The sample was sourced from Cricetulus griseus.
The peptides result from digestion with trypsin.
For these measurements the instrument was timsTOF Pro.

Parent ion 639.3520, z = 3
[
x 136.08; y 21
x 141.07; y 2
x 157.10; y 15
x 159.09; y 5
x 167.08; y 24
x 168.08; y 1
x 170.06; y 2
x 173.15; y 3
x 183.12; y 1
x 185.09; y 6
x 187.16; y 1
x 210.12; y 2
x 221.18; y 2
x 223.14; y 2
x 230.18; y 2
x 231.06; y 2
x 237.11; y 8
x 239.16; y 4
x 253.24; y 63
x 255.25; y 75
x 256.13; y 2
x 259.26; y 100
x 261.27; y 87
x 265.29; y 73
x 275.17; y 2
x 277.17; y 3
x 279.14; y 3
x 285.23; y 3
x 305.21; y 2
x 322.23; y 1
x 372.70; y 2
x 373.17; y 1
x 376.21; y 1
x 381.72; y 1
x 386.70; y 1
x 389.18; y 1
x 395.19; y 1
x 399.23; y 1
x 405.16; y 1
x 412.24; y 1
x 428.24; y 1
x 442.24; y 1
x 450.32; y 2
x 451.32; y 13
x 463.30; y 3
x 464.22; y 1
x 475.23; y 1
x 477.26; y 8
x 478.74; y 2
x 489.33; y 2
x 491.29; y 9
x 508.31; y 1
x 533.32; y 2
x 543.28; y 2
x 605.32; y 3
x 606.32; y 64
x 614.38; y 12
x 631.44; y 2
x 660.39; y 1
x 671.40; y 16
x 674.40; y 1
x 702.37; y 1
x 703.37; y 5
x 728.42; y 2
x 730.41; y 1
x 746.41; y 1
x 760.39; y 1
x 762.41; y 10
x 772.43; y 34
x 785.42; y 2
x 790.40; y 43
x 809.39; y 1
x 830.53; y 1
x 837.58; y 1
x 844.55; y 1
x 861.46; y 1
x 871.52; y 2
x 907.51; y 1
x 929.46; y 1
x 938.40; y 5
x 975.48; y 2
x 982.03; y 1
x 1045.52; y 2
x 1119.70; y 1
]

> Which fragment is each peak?
451.32 -> y1 +K[TMTpro], 614.38 -> y2 +Y, 671.40 -> y3 +G, 871.52 -> y5 +VT, 491.29 -> b1 +[TMTpro]-W, 606.32 -> b2 +D, 703.37 -> b3 +P, 790.40 -> b4 +S, 1045.52 -> b7 +PSA, 463.30 -> a1, 762.41 -> a4, 256.13 -> int. PSA, 136.08 -> Imm-Y, 159.09 -> Imm-W, 305.21 -> cleaved tag

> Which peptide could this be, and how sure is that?
[TMTpro]-WDPSPSAVTGYK[TMTpro]
Probability correct: 0.99
Also possible: n/a

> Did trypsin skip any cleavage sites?
None were missed.

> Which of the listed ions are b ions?
b1, b2, b3, b4 and b7.